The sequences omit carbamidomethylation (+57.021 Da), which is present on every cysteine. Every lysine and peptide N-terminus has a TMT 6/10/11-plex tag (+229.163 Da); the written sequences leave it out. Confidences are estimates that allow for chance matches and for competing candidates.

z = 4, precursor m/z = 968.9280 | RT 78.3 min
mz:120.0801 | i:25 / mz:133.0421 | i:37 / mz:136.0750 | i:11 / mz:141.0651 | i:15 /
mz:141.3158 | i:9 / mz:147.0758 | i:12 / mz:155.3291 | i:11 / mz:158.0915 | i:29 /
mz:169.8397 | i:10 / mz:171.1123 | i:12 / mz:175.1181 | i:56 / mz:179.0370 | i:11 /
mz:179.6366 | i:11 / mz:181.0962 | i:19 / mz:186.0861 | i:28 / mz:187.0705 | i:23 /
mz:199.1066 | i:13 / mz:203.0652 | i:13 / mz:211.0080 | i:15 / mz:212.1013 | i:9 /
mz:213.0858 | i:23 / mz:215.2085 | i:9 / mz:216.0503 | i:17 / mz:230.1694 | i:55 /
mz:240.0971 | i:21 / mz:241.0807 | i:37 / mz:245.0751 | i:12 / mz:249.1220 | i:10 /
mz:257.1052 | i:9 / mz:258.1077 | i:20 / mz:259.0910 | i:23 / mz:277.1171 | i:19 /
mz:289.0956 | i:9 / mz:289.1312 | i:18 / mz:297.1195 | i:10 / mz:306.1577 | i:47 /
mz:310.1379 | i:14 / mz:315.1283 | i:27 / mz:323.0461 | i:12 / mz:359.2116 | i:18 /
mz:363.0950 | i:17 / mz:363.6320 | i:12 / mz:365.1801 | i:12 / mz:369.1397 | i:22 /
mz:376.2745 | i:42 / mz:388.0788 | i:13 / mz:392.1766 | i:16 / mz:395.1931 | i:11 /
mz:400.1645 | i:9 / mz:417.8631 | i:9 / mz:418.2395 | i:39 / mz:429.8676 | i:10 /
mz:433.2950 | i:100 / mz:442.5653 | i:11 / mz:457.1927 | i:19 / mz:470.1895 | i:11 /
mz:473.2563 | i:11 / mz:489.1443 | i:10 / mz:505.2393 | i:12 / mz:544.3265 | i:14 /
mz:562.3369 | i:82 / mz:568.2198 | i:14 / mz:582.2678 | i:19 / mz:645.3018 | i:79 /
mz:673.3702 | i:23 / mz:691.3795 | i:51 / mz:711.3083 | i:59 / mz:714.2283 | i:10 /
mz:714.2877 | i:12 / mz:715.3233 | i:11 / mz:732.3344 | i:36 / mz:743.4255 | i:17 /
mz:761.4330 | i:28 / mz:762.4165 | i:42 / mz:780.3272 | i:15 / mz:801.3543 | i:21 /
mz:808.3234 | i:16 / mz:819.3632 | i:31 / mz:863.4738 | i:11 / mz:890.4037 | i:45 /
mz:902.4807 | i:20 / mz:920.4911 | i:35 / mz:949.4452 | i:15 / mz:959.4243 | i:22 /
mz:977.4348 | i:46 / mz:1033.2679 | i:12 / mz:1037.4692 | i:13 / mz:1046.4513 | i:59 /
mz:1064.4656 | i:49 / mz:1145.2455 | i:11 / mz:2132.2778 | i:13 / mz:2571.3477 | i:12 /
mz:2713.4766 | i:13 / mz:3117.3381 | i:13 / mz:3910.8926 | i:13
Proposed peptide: EGGGDSSASSPTEEEQEQGEIGACSDEGTAQ(+0.98)EGK - good, 90%
Modifications: deamidation on Q31 | Elemental formula: C147[13C]8H244N40[15N]2O71S | Monoisotopic mass: 3871.6703 Da | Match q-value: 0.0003 | From protein: MARCKS-related protein (MARCKSL1, P49006) | Protein positions: 111-144 | Residues whose order the peaks leave open: G4-D5, P11-E27, G28-T29
Peak assignments: immonium C(cam) at 133.0421; cleaved tag at 230.1694; GAC internal at 289.0956; EQG-H2O internal at 297.1195; EQG internal at 315.1283; b1 at 359.2116; CSD internal at 363.0950; y1 at 376.2745; y2 at 433.2950; PTEE internal at 457.1927; b3 at 473.2563; y3-H2O at 544.3265; y3 at 562.3369; b5 at 645.3018; y4-H2O at 673.3702; y4 at 691.3795; PTEEEQ internal at 714.2877; b6 at 732.3344; y5 at 762.4165; b7-H2O at 801.3543; b7 at 819.3632; b8 at 890.4037; y7-H2O at 902.4807; y7 at 920.4911; a9 at 949.4452; b9-H2O at 959.4243; b9 at 977.4348; b10-H2O at 1046.4513; b10 at 1064.4656

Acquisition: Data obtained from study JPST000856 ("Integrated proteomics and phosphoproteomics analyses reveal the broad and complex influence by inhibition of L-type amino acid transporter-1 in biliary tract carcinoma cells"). Organism(s): Homo sapiens. Sample conditions: strain: KKU-055; material: biliary tract cancer cells; extract: whole proteome. Protein digestion was performed with trypsin. Acquisition instrument: Q Exactive.